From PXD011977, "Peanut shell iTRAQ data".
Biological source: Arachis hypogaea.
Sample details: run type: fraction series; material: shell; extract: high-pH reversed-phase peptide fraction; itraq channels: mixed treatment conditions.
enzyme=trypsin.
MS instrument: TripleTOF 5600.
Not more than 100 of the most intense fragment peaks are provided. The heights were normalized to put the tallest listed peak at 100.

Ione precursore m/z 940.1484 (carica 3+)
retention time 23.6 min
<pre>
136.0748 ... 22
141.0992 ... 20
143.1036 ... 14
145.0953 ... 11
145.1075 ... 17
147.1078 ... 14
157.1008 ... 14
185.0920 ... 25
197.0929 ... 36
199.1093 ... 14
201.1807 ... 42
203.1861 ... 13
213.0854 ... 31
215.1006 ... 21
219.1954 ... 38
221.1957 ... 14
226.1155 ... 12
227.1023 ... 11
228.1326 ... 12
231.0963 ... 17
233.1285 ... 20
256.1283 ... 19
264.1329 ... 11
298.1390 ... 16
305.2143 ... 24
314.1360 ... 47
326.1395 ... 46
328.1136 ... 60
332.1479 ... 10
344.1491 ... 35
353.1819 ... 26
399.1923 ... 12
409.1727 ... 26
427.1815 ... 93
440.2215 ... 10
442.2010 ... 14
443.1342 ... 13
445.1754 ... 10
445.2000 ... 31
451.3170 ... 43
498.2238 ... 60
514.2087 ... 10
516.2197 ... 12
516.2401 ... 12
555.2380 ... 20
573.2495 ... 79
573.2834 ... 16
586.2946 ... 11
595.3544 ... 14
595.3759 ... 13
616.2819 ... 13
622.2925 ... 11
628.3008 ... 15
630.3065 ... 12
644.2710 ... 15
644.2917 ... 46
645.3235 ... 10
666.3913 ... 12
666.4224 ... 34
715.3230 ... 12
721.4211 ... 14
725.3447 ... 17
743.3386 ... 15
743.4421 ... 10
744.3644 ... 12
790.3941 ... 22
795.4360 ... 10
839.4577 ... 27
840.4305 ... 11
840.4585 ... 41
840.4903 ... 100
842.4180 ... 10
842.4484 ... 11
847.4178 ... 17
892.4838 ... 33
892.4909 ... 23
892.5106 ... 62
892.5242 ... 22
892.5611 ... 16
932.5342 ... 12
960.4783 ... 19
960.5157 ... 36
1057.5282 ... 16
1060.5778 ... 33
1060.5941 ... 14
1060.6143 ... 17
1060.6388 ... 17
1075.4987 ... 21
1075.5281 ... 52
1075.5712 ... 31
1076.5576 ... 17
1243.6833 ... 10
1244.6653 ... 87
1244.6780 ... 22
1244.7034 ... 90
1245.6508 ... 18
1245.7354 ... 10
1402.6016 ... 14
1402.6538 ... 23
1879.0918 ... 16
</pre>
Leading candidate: [Acetyl]-ATETAGAVVESSSAATVPSPAPEAGSK[iTRAQ8plex]
Probability: 99%
Runners-up: none
Mods: acetylation on the N-terminus and an iTRAQ 8-plex tag on K27 | Molecular formula: C112[13C]7H196N31[15N]O46 | Theoretical neutral mass: 2817.4187 Da | Backbone bonds with an ion: 13 of 26 | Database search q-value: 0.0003 | From protein: Eukaryotic translation initiation factor isoform 4E (eIF(iso)4E, A0A445AGS0) | Position in protein: 2-28 | Observed mass: 2817.423 Da | Order taken from the database: A1-T2, E10-V17, P18-S19, P20-A21, E23-A24, G25-S26
Assignments: y1 at 451.3170 | y3 at 595.3759 | y5 at 795.4360 | y6 at 892.5106 | y8 at 1060.5941 | y10 at 1244.6780 | b2 at 215.1006 | b3 at 344.1491 | b4 at 445.2000 | b5 at 516.2401 | b6 at 573.2495 | b7 at 644.2917 | b9 at 842.4180 | b2-H2O at 197.0929 | b3-H2O at 326.1395 | b4-H2O at 427.1815 | b5-H2O at 498.2238 | b6-H2O at 555.2380 | b8-H2O at 725.3447 | internal-GAV at 228.1326 | internal-SPA at 256.1283 | internal-APE at 298.1390 | internal-TET-H2O at 314.1360 | internal-TET at 332.1479 | internal-PSPA at 353.1819 | intact tag at 305.2143